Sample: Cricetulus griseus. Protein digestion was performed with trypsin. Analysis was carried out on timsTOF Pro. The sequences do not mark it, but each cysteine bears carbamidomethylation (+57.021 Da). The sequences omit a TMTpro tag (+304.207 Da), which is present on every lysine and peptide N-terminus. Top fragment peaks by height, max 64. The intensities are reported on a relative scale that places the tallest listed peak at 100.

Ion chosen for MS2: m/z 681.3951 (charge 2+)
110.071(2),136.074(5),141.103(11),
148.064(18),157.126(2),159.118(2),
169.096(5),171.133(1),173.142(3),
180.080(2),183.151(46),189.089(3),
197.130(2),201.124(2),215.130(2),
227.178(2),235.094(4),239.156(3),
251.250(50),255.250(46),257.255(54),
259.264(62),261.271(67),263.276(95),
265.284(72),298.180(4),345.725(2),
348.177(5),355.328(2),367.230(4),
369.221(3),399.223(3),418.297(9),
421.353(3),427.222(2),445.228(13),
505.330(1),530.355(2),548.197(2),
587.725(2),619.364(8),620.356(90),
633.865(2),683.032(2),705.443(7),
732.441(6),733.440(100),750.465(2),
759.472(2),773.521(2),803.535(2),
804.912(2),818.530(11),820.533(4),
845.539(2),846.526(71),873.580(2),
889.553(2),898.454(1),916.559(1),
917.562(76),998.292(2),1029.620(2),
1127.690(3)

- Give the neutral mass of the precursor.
  M = (m/z − 1.00728) × 2 = 1360.776 Da.

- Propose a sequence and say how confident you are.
  LSDLLAPISE
How sure: confident

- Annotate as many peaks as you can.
  235.09 y2, 348.18 y3, 445.23 y4, 418.30 b1, 505.33 b2, 620.36 b3, 733.44 b4, 846.53 b5, 917.56 b6, 1127.69 b8, 427.22 y4-H2O, 705.44 a4, 818.53 a5

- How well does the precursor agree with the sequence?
  Theoretical m/z 681.3960; mass error -1.3 ppm.